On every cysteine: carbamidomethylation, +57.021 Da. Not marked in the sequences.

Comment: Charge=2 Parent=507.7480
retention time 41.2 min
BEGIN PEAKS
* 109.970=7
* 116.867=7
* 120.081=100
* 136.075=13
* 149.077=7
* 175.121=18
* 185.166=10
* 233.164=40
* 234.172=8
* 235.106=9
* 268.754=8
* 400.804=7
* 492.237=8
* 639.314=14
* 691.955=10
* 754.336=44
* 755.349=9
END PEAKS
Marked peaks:
m/z 120.081: Imm-F
m/z 175.121: y1
m/z 233.164: a2
m/z 235.106: int(FS)
m/z 492.237: y4
m/z 639.314: y5
m/z 754.336: y6
Likeliest peptide: FLDFSTER
Estimated probability: 99%
Competing matches: none close
Monoisotopic mass: 1013.4818 Da | Matched intensity: 73% | Backbone bonds with an ion: 4 of 7 | Protein match: Long-chain-fatty-acid--AMP ligase FadD32 (fadD32, O53580) | Location: 48-55 | Organism: Mycobacterium tuberculosis | Neutral mass: 1013.481 Da | Residues the ladder does not order: F1-L2, S5-E7

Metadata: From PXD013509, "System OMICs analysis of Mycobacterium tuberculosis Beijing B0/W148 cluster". This sample is of Mycobacterium tuberculosis origin. Sample conditions: material: cells; medium: Middlebrook 7H9 with OADC; extract: whole-cell lysate, in-gel trypsin digest. Proteolytic enzyme: trypsin. Mass spectrometer used: Q Exactive.